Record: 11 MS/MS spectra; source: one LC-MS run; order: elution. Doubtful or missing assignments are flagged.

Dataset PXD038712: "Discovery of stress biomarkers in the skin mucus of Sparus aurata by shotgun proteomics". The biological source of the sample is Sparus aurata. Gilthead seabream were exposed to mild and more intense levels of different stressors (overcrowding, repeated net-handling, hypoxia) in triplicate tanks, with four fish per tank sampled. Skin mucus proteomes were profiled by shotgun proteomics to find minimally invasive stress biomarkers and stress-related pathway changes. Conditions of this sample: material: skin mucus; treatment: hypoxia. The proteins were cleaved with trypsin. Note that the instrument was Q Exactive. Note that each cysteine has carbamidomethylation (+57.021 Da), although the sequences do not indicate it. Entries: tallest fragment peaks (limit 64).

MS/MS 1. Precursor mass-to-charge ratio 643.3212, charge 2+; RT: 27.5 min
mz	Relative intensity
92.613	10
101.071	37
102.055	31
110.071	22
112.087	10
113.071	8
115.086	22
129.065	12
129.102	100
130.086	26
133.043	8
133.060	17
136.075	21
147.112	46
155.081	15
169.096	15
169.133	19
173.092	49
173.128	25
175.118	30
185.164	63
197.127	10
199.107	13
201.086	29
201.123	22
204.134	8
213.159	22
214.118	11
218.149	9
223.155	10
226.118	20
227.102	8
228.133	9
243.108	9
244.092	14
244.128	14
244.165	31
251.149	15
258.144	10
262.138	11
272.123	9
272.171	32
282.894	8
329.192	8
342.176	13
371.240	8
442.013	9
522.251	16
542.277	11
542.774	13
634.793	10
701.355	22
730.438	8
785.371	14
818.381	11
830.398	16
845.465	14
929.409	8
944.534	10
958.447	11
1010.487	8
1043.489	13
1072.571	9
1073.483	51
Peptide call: IVDQENSEVPR [99%]
Molecular formula: C53H88N16O21
Theoretical neutral mass: 1284.6310 Da
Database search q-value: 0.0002
Peak assignments: 101.071 imm Q; 102.055 imm E; 112.087 imm R-NH3; 175.118 y1; 185.164 a2; 213.159 b2; 272.171 y2; 342.176 y6-H2O++; 371.240 y3; 701.355 y6; 830.398 y7; 958.447 y8; 1073.483 y9

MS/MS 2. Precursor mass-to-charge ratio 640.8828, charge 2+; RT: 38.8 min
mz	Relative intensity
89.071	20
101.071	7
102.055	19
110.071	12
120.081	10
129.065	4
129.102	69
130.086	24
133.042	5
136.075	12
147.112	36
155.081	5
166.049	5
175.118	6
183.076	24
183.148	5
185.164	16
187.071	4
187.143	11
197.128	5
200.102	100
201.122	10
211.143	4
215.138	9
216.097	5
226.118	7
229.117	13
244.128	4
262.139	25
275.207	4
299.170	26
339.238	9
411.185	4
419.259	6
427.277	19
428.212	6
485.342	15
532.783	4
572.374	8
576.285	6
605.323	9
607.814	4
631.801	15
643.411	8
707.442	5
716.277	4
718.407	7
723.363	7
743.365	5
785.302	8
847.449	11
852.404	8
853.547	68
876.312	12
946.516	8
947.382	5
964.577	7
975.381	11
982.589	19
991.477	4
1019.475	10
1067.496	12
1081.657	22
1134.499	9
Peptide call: AQVEPLASPLKK [99%]
Molecular formula: C58H101N15O17
Theoretical neutral mass: 1279.7500 Da
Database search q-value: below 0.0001
Protein: Plectin b (LOC115567390, A0A671WSJ2)
Protein positions: 1345-1356
Peak assignments: 101.071 imm Q; 102.055 imm E; 129.102 y1-H2O; 130.086 y1-NH3; 147.112 y1; 183.076 b2-NH3; 183.148 internal-PL-CO; 200.102 b2; 201.122 internal-VE-CO; 211.143 internal-PL; 229.117 internal-VE; 275.207 y2; 299.170 b3; 339.238 internal-PLK; 411.185 b4-NH3; 427.277 y8++; 428.212 b4; 485.342 y4; 572.374 y5; 643.411 y6; 853.547 y8; 964.577 y9-H2O; 982.589 y9; 1081.657 y10

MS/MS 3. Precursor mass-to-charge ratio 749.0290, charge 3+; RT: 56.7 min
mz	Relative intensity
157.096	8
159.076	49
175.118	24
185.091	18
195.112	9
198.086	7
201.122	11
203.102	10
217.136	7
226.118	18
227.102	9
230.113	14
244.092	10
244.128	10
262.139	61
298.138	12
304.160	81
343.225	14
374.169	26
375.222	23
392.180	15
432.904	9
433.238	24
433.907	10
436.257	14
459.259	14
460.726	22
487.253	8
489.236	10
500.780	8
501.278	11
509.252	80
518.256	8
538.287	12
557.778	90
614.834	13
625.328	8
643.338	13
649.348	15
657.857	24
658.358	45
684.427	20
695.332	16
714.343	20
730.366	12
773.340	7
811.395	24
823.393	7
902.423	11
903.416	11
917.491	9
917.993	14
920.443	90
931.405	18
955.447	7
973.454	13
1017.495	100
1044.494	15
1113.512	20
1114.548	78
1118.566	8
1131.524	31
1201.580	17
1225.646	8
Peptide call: SAAGDSGGKAELSPPPQYIDER [99%]
Molecular formula: C95H149N27O36
Theoretical neutral mass: 2244.0659 Da
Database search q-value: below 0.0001
Protein: threonine--tRNA ligase (TARS1, A0A671XGP8)
Protein positions: 34-55
Peak assignments: 157.096 internal-SP-CO; 159.076 b2; 175.118 y1; 185.091 internal-SP; 195.112 internal-PP; 201.122 internal-LS; 226.118 internal-PQ; 230.113 b3; 244.092 internal-AGD; 304.160 y2; 392.180 internal-YID; 460.726 y7++; 509.252 y8++; 557.778 y9++; 695.332 y5; 714.343 internal-PPQYID; 823.393 y6; 903.416 y7-NH3; 920.443 y7; 931.405 b11; 1017.495 y8; 1044.494 b12; 1113.512 b13-H2O; 1114.548 y9; 1131.524 b13; 1201.580 y10

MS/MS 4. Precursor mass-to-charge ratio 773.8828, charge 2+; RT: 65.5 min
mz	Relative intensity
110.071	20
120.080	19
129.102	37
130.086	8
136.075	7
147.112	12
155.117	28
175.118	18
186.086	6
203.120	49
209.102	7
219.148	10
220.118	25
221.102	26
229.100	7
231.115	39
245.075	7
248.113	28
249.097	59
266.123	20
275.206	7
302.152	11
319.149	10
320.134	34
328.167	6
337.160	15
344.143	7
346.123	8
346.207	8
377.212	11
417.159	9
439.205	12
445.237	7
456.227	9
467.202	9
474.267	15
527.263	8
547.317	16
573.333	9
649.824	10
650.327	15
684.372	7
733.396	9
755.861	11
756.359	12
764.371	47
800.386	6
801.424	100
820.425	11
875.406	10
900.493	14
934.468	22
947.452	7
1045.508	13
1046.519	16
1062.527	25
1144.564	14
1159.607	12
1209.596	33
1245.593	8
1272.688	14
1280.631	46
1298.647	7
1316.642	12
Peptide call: VMATDEVPMVQAQK [99%]
Molecular formula: C65H111N17O22S2
Theoretical neutral mass: 1545.7531 Da
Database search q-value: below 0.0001
Protein: Filamin B (FLNB, A0A671XU40)
Protein positions: 1698-1711
Peak assignments: 129.102 y1-H2O; 130.086 y1-NH3; 147.112 y1; 203.120 a2; 231.115 b2; 302.152 b3; 328.167 internal-VPM; 344.143 internal-DEV; 346.123 internal-TDE; 346.207 y3; 417.159 internal-ATDE; 456.227 internal-PMVQ; 474.267 y4; 527.263 internal-PMVQA; 573.333 y5; 649.824 y12-H2O++; 650.327 y12-H2O++ iso1; 801.424 y7; 900.493 y8; 1144.564 y10; 1316.642 y12
Likely co-fragmented peptide: QHAFQNSWGITTR/2 at m/z 773.38, with 175.118 y1; 266.123 b2; 337.160 b3; 377.212 y3; 547.317 y5; 733.396 y6; 820.425 y7; 934.468 y8; 1062.527 y9; 1209.596 y10; 1280.631 y11

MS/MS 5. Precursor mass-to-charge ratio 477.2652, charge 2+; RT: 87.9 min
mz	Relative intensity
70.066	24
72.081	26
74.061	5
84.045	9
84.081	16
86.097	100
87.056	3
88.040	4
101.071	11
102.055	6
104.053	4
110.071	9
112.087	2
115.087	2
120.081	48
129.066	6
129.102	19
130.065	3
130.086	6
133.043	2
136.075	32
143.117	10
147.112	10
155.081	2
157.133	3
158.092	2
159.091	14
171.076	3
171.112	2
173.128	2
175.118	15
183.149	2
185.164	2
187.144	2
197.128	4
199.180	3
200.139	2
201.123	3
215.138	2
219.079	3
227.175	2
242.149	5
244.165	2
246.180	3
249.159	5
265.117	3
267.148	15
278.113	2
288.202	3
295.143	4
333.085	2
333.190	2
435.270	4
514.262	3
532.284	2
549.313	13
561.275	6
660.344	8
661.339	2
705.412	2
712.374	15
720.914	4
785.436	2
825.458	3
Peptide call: GALYNFIR [99%]
Molecular formula: C45H68N12O11
Theoretical neutral mass: 952.5131 Da
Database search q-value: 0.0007
Protein: Carotenoid-cleaving dioxygenase, mitochondrial (BCO2, A0A671YFZ2)
Protein positions: 258-265
Peak assignments: 86.097 imm L/I; 87.056 imm N; 101.071 a2; 112.087 imm R-NH3; 120.081 imm F; 129.066 b2; 136.075 imm Y; 158.092 y1-NH3; 175.118 y1; 242.149 b3; 278.113 internal-YN; 288.202 y2; 435.270 y3; 532.284 y4-NH3; 549.313 y4; 712.374 y5; 825.458 y6

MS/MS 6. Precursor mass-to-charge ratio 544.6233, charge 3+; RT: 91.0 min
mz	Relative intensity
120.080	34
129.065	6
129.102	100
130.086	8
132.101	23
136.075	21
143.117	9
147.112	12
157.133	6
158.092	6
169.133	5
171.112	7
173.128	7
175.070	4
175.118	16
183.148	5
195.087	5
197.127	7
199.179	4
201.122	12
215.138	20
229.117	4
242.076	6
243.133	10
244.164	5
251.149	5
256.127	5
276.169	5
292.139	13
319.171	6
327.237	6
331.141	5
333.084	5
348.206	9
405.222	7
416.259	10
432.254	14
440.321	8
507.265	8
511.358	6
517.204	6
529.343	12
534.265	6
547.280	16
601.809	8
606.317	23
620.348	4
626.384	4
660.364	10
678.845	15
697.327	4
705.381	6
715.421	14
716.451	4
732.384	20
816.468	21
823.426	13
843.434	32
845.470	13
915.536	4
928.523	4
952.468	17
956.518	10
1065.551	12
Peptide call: FKPGHLEYIDISGR [99%]
Molecular formula: C75H114N20O21
Theoretical neutral mass: 1630.8467 Da
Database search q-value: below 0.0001
Protein: Glutaredoxin (thioltransferase) (GLRX, A0A671U4I7)
Protein positions: 38-51
Peak assignments: 120.080 imm F; 136.075 imm Y; 158.092 y1-NH3; 175.118 y1; 276.169 b2; 292.139 internal-PGH; 319.171 y3; 405.222 internal-PGHL; 432.254 y4; 534.265 internal-PGHLE; 547.280 y5; 601.809 y10++; 660.364 y6; 678.845 y12++; 697.327 internal-PGHLEY; 823.426 y7; 952.468 y8; 1065.551 y9

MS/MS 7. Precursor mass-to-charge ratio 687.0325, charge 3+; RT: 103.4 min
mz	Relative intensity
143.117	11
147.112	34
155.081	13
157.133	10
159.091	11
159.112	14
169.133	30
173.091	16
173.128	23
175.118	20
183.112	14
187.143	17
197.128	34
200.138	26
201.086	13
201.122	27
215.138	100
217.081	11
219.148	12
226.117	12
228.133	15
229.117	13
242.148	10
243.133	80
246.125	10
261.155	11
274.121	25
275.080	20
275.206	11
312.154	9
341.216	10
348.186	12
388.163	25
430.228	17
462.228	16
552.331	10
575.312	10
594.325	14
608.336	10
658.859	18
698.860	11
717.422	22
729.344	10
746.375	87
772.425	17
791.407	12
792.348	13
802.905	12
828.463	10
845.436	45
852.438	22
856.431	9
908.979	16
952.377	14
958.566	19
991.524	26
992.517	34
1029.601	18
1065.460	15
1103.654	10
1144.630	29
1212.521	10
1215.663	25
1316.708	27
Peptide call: LELCNLTADALQNSQLKK [99%]
Molecular formula: C87H151N25O30S
Theoretical neutral mass: 2058.0779 Da
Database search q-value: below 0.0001
Peak assignments: 147.112 y1; 215.138 a2; 243.133 b2; 275.206 y2; 388.163 internal-LCN; 608.336 y11++; 658.859 y12++; 717.422 y6; 772.425 y14++; 852.438 y15++; 908.979 y16++; 958.566 y8; 1029.601 y9; 1144.630 y10; 1215.663 y11; 1316.708 y12
Likely co-fragmented peptide: AKSEGDGFCLFVGNLNSNK/3 at m/z 686.33, with 200.138 b2; 261.155 y2; 348.186 y3; 462.228 y4; 575.312 y5; 746.375 y7; 792.348 b8; 952.377 b9; 992.517 y9; 1065.460 b10

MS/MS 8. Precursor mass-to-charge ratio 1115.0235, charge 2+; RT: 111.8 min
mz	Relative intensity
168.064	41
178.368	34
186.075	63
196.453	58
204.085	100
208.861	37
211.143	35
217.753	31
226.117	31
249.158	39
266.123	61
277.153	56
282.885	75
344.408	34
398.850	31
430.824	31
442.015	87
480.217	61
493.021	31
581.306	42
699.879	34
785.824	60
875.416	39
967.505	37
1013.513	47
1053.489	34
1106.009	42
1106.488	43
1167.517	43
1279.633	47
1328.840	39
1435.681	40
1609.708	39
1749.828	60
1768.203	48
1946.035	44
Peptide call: HQVDPSGEVLSFTQGGCPWK [60%]
Peak assignments: 266.123 b2; 480.217 b4; 875.416 y16++; 1106.009 precursor-H2O++; 1167.517 y10; 1749.828 y16

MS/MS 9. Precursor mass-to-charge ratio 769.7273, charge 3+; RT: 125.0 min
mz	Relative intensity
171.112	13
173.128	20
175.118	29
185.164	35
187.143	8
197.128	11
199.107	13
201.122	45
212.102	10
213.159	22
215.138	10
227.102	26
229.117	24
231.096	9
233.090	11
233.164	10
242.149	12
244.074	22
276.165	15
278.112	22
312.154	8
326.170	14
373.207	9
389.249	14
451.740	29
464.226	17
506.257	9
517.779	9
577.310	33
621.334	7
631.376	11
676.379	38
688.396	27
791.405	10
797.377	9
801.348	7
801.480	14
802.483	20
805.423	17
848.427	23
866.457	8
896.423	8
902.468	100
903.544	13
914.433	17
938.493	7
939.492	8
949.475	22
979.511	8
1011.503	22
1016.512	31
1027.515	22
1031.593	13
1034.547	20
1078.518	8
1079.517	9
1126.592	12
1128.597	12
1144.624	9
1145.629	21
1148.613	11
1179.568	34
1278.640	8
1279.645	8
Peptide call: LVGGSENGTLTVYNPEVIMSAR [90%]
Molecular formula: C99H163N27O34S
Theoretical neutral mass: 2306.1576 Da
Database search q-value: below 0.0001
Protein: Protein transport protein Sec31A (SEC31B, A0A671XY19)
Protein positions: 88-109
Peak assignments: 175.118 y1; 185.164 a2; 213.159 b2; 326.170 internal-PEV; 373.207 internal-GTLT; 451.740 y8++; 464.226 y4; 577.310 y5; 676.379 y6; 797.377 b9-H2O; 805.423 y7; 902.468 y8; 1011.503 b11-H2O; 1016.512 y9; 1128.597 b12; 1179.568 y10; 1278.640 y11; 1279.645 y11 iso1

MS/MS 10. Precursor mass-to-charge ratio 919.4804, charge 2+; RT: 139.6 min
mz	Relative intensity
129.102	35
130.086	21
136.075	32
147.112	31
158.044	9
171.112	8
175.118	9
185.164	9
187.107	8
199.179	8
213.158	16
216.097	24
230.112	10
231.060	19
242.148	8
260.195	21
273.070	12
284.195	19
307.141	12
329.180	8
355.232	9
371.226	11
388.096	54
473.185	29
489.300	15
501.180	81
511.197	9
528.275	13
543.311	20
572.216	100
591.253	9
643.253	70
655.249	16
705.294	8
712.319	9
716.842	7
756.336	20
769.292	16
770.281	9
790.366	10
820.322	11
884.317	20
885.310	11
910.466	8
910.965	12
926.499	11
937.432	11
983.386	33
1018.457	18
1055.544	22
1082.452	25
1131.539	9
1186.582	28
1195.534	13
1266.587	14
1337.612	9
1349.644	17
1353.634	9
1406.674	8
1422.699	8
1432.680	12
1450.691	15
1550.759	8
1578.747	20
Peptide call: TNLAQRIEEMYTQIK [99%]
Molecular formula: C79H132N22O26S
Theoretical neutral mass: 1836.9404 Da
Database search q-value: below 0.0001
Peak assignments: 129.102 y1-H2O; 130.086 y1-NH3; 136.075 imm Y; 147.112 y1; 216.097 b2; 260.195 y2; 329.180 b3; 371.226 y3-NH3; 489.300 y4; 528.275 b5; 716.842 b12-H2O++; 910.466 precursor-H2O++; 910.965 precursor-NH3++; 926.499 b8; 1055.544 b9; 1186.582 b10; 1349.644 b11; 1422.699 a12; 1432.680 b12-H2O; 1450.691 b12; 1550.759 a13; 1578.747 b13

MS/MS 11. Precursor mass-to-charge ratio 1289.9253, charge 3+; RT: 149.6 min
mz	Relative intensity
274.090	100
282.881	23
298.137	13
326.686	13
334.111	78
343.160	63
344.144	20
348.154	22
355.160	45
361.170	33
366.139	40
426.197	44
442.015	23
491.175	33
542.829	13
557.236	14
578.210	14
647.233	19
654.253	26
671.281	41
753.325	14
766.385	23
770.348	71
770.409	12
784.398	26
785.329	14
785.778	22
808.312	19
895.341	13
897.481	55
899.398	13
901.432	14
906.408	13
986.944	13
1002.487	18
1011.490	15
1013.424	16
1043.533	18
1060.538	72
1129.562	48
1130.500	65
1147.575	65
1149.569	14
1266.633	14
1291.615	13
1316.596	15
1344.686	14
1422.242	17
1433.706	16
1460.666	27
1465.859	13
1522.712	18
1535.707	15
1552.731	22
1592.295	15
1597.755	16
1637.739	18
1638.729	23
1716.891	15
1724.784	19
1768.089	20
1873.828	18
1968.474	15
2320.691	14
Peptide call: EAFVLSHIYSPDYDSFTLDTYSWPQEAMNVQDV [90%]
Molecular formula: C176H247N39O58S
Theoretical neutral mass: 3866.7298 Da
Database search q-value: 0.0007
Protein: Malic enzyme (ME3, A0A671V5N0)
Protein positions: 583-615
Peak assignments: 343.160 y3-H2O; 344.144 y3-NH3; 348.154 b3; 355.160 internal-PQE; 361.170 y3; 426.197 internal-PQEA; 491.175 internal-PDYD; 557.236 internal-PQEAM; 578.210 internal-PDYDS; 671.281 internal-PQEAMN; 766.385 b7-H2O; 784.398 b7; 897.481 b8; 986.944 b17++; 1060.538 b9; 1129.562 b10-H2O; 1130.500 y10; 1147.575 b10; 1316.596 y11; 1522.712 b13; 1637.739 b14; 1638.729 b28-H2O++; 1724.784 b15